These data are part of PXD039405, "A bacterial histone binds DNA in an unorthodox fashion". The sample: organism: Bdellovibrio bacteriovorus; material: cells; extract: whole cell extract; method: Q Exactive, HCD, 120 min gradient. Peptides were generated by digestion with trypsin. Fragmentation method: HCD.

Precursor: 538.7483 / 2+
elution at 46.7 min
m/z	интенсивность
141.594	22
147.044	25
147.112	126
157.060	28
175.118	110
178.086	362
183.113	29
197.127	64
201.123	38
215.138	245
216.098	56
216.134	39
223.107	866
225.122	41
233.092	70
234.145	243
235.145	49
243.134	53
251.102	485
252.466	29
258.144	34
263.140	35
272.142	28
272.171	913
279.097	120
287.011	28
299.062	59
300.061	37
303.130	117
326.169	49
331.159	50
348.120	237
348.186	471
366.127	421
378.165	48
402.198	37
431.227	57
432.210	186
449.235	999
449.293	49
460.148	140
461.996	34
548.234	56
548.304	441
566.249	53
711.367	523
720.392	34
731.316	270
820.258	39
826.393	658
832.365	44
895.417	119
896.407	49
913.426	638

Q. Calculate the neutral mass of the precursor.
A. Taking the proton mass 1.00728 off the m/z and then multiplying by 2 gives 1075.482 Da.

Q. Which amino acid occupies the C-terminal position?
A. The residue is lysine (K).

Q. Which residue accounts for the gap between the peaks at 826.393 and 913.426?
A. Subtraction gives 87.033, which matches the residue mass of serine (S) (87.032).

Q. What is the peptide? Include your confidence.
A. YSDYVTNSK
Conf.: 99%

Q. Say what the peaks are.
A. y1 = 147.112, internal VT-H2O = 183.113, internal VT = 201.123, internal TN = 216.098, y2-H2O = 216.134, a2 = 223.107, y4++ = 225.122, b2-H2O = 233.092, y2 = 234.145, internal YV-CO = 235.145, b2 = 251.102, internal YV = 263.140, internal DY = 279.097, internal TNS = 303.130, y3-NH3 = 331.159, b3-H2O = 348.120, y3 = 348.186, b3 = 366.127, internal DYV = 378.165, internal VTNS = 402.198, y4-H2O = 431.227, y4-NH3 = 432.210, y4 = 449.235, y5 = 548.304, y6 = 711.367, y7 = 826.393, y8-H2O = 895.417, y8-NH3 = 896.407, y8 = 913.426

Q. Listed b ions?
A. b2 and b3.